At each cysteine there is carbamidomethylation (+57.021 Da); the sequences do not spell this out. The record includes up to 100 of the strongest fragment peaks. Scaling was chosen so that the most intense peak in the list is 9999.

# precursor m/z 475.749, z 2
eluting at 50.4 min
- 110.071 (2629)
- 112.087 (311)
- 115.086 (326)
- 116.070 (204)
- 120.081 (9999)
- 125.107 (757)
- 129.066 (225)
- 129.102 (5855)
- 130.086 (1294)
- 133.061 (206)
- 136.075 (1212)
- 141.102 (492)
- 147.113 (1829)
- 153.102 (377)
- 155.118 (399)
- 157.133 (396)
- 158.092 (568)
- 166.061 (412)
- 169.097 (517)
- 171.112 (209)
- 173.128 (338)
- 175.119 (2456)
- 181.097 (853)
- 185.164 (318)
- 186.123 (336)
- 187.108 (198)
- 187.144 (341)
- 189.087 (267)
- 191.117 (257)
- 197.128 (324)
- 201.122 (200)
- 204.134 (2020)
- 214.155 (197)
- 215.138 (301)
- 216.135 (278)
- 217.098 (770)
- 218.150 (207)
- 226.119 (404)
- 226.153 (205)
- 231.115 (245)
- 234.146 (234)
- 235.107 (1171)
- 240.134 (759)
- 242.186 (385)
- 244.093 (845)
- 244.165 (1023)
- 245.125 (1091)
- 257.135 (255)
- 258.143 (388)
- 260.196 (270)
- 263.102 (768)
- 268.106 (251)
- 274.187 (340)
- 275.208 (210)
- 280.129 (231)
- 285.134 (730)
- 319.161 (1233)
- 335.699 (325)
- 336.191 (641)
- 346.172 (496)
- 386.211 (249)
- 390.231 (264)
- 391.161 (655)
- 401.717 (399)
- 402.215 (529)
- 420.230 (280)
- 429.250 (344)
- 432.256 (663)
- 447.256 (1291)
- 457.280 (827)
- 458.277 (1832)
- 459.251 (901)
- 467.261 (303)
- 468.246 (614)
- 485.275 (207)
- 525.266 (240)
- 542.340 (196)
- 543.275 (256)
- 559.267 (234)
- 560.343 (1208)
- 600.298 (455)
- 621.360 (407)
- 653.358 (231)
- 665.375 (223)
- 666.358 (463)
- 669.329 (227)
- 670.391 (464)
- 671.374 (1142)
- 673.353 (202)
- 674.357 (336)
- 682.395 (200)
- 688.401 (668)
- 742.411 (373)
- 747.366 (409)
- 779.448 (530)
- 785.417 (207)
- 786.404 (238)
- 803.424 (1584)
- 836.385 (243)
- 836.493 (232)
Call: FDQLKDGK
Est. probability: 0.99
Calculated mass: 949.4869 Da
Protein: Plectin (Plec, Q9QXS1)
Position in protein: 3472-3479
Protein's organism: Mus musculus
Annotation:
mz,ion
120.081,F immonium
129.102,y1-H2O
204.134,y2
147.113,y1
803.424,y7
130.086,y1-NH3
447.256,y4
319.161,y3
560.343,y5
235.107,a2
671.374,y6-NH3
244.093,int DQ
263.102,b2
688.401,y6
391.161,b3
336.191,y6-NH3^2
402.215,y7^2
670.391,y6-H2O
747.366,b6
242.186,int LK
429.250,y4-H2O
186.123,y2-H2O
335.699,y6-H2O^2
786.404,y7-NH3
485.275,int DQLK
785.417,y7-H2O
187.108,y2-NH3

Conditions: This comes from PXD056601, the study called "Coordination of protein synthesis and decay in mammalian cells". Taxon: Mus musculus. Enzymatic digestion was performed using trypsin. Precursors were fragmented using HCD; instrument: Orbitrap Exploris 480.